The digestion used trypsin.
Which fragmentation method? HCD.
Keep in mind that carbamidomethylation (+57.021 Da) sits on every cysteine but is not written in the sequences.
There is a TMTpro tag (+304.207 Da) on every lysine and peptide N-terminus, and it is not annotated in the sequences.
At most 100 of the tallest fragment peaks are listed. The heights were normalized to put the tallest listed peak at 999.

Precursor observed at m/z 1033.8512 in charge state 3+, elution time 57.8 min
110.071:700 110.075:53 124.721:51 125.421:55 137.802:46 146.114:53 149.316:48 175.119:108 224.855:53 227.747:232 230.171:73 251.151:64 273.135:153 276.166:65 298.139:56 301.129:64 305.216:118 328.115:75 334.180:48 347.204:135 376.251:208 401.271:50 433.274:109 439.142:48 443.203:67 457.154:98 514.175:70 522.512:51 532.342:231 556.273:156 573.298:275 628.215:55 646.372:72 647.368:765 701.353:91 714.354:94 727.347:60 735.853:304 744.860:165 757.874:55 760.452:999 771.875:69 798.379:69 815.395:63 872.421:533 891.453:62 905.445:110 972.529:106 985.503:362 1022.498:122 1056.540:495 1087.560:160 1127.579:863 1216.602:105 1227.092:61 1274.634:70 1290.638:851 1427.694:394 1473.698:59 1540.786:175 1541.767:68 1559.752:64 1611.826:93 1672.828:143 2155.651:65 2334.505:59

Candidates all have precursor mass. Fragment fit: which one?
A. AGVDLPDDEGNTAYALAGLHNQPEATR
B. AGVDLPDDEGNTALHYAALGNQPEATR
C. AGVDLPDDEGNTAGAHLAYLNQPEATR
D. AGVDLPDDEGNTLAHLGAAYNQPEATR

Result: B, AGVDLPDDEGNTALHYAALGNQPEATR.

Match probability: 99%
Assigned peaks:
110.071 → imm H
175.119 → y1
251.151 → int(LH)
273.135 → int(HY-28)
276.166 → y2
298.139 → int(PEA)
301.129 → int(HY)
305.216 → whole tag
328.115 → int(PDD)
347.204 → y3
376.251 → b1
433.274 → b2
443.203 → int(HYAA)
457.154 → int(PDDE)
514.175 → int(PDDEG)
532.342 → b3
556.273 → y5-17
573.298 → y5
647.368 → b4
701.353 → y6
714.354 → y13^2
760.452 → b5
798.379 → y7-17
815.395 → y7
872.421 → y8
905.445 → b15^2
972.529 → b7
985.503 → y9
1022.498 → b17^2
1056.540 → y10
1087.560 → b8
1127.579 → y11
1216.602 → b9
1227.092 → y23^2
1290.638 → y12
1427.694 → y13
1540.786 → y14
1559.752 → b13
1611.826 → y15
1672.828 → b14